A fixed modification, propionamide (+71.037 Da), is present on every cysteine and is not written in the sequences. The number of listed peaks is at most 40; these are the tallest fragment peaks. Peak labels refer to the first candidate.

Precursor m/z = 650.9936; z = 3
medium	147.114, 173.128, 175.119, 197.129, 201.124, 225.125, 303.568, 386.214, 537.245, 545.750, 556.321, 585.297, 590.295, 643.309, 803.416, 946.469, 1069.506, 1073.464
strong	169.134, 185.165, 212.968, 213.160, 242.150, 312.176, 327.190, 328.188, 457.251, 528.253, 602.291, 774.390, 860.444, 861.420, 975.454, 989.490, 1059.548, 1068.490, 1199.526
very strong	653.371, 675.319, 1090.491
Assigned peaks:
175.12 → y(1) +R
386.21 → y(4) +GPG
457.25 → y(5) +A
556.32 → y(6) +V
653.37 → y(7) +P
327.19 → y(7)^2+
201.12 → b(2) +SL
1068.49 → b(10)
1199.53 → b(11) +M
774.39 → b(15)-18^2+
173.13 → a(2)
Peptide call: SLQLSDHSEAMVPVAGPGR
Match confidence: 90%
Mods: none; Elemental formula: C82H135N25O28S; Mass error: -2.0 ppm; Intensity explained: 34%; Backbone bonds with an ion: 8 of 18; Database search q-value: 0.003

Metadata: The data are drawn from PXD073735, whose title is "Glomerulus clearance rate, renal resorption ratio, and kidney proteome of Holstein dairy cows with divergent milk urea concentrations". The origin of the sample is Bos taurus. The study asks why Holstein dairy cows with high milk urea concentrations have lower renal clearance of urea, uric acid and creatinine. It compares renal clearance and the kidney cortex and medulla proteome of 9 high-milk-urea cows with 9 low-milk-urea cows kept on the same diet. Sample conditions: strain: German Holstein; material: kidney cortex and medulla; medium: total mixed ration, 15% crude protein. The proteins had been digested by trypsin. Instrument: Q Exactive HF.